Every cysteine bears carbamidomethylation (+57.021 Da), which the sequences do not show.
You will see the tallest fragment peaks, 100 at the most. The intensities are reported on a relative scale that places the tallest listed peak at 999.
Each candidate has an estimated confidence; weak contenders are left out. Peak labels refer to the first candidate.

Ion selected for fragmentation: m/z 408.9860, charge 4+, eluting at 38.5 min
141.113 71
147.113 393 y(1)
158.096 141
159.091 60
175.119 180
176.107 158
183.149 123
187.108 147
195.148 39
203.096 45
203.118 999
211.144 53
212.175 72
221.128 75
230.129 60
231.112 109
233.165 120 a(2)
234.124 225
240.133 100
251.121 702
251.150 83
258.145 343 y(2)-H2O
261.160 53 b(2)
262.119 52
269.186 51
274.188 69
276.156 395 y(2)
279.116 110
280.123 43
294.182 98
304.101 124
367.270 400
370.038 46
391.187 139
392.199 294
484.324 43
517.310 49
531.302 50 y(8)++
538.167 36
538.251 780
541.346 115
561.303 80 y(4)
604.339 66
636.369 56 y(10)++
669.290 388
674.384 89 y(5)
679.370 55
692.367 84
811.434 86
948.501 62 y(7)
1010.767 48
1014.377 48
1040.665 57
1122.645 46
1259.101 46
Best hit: IFTPLLHHIEREK (near certain)
Modifications: none
Molecular formula: C76H121N21O19
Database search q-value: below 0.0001
Source protein: Glucose-6-phosphate 1-dehydrogenase (G6PD, A0AAA9SCJ6)
Location: 534-546
Taxon: Bos taurus

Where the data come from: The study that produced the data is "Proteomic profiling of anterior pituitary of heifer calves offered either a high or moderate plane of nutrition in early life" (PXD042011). The sample under study is from Bos taurus. Sample details: material: anterior pituitary; time: 21 weeks of age. Digested with trypsin. Setup: Q Exactive HF, HCD.